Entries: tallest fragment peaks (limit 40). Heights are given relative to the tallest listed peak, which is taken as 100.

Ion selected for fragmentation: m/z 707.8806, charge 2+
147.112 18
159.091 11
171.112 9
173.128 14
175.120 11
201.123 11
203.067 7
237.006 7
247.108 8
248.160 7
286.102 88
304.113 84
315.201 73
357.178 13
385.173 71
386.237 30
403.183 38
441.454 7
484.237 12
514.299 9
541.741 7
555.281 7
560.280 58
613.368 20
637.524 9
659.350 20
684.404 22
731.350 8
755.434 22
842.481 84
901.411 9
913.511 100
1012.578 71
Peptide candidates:
1. SDTVVASAAVQAPAK - 99%
Formula: C60H103N17O22; Mass error: +0.2 ppm; Share of listed intensity explained: 81%; Measured neutral mass: 1413.747 Da
Assigned peaks:
147.11	y1
315.20	y3
386.24	y4
514.30	y5
613.37	y6
684.40	y7
755.43	y8
842.48	y9
913.51	y10
1012.58	y11
203.07	b2
304.11	b3
403.18	b4
731.35	b8
201.12	y2-NH3
286.10	b3-H2O
385.17	b4-H2O
484.24	b5-H2O
555.28	b6-H2O
171.11	VA internal

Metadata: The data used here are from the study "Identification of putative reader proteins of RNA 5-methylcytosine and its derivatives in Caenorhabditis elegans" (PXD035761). The sample under study is from Caenorhabditis elegans. Experimental condition: material: whole worm lysate, RNA bait pulldown; time: gravid adult; medium: NGM plates with E. coli HB101. Cleaved with trypsin. Recorded on Q Exactive. These are deconvoluted peaks, so an ion of higher charge, the precursor included, can appear at its 1+ m/z.